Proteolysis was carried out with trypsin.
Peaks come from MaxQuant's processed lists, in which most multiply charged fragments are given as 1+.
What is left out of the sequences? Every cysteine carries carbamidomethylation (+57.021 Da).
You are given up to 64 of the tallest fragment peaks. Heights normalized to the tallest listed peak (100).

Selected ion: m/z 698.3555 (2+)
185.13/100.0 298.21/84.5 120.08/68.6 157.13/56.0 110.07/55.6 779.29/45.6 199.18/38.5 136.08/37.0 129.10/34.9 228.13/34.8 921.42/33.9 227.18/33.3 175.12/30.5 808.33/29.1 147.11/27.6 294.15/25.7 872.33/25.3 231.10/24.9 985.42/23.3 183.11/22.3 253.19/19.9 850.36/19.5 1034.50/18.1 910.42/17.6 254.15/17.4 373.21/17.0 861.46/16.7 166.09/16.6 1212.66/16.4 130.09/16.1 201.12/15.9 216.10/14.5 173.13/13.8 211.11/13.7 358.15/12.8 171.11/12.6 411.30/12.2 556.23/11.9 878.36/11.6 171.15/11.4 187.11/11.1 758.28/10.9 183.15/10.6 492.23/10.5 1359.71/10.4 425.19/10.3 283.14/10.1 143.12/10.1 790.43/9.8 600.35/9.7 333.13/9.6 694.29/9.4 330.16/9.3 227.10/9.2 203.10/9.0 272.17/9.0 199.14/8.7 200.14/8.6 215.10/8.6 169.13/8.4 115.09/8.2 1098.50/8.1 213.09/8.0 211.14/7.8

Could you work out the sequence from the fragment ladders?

In neutral form, the 2+ precursor at m/z 698.3555 has a mass of 1394.696 Da.

y series, reading in from the C-terminus, initial value water plus a proton (19.018):
y1 147.11: +128.09 = K
y2 294.15: +147.04 = M(+15.99)
y3 425.19: +131.04 = M
y4 556.23: +131.04 = M
y6 758.28: +202.05 = a gap consistent with D + S
y7 872.33: +114.05 = N
y8 985.42: +113.09 = L/I
y9 1098.50: +113.08 = L/I
Delta (MH+ - last y): 297.20 = an unresolved gap

Beginning at a proton (1.007), read the b ions from the N-terminus:
b2 185.13: +184.12 = a gap consistent with A + L/I
b3 298.21: +113.08 = L/I
b4 411.30: +113.09 = L/I

Putting the steps together: (184.12 Da)LLLN(202.05 Da)MMM(+15.99)K. This is not a full sequence. Read L as L or I.

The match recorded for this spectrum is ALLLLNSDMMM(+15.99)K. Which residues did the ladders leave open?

184.12 = AL (calculated 184.121)
202.05 = SD (calculated 202.059)
The whole peptide comes to 1394.697 Da, against 1394.696 measured.

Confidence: highly likely
Explained peaks:
- 147.11: y1
- 294.15: y2
- 425.19: y3
- 556.23: y4
- 758.28: y6
- 872.33: y7
- 985.42: y8
- 1098.50: y9
- 185.13: b2
- 298.21: b3
- 411.30: b4
- 129.10: y1-H2O
- 130.09: y1-NH3
- 492.23: y4-CH4SO
- 694.29: y6-CH4SO
- 808.33: y7-CH4SO
- 921.42: y8-CH4SO
- 1034.50: y9-CH4SO
- 157.13: a2